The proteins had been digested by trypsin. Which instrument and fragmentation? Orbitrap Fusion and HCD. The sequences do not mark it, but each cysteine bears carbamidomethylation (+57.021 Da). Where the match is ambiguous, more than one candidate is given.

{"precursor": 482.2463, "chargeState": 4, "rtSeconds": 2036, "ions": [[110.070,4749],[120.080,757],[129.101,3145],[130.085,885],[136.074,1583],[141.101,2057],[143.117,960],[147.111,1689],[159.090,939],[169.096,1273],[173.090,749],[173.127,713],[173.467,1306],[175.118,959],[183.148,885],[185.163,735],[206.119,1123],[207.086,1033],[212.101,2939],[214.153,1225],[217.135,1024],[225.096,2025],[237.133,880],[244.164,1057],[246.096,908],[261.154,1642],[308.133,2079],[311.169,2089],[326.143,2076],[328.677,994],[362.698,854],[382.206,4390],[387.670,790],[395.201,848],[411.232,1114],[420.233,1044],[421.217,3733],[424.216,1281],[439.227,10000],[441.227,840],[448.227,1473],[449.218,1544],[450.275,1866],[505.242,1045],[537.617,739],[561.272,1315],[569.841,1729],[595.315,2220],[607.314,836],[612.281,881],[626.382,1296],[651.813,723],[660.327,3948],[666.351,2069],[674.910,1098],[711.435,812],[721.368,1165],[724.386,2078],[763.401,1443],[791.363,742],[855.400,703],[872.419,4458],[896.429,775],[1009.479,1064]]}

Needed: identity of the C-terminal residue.
The residue is lysine (K).

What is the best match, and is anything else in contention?
HSTIPAPNVHPDVHYNK, probability 99%

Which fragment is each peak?
110.070 H immonium; 129.101 y(1)-H2O; 130.085 y(1)-NH3; 136.074 Y immonium; 141.101 int(PA-CO); 147.111 y(1); 169.096 int(PA); 207.086 b(2)-H2O; 212.101 int(PN); 225.096 b(2); 237.133 int(VH); 261.154 y(2); 308.133 b(3)-H2O; 311.169 int(PNV); 326.143 b(3); 382.206 int(APNV); 411.232 a(4); 421.217 b(4)-H2O; 424.216 y(3); 439.227 b(4); 448.227 int(PNVH); 505.242 y(8) 2+; 561.272 y(4); 607.314 b(6); 651.813 y(11)-NH3 2+; 660.327 y(11) 2+; 855.400 y(7)-NH3; 872.419 y(7); 1009.479 y(8)

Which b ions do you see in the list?
b2, b3, b4 and b6.

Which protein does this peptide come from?
Aldehyde dehydrogenase, mitochondrial (H4Q32_002220, A0ABQ8MNG5), residues 21 to 37.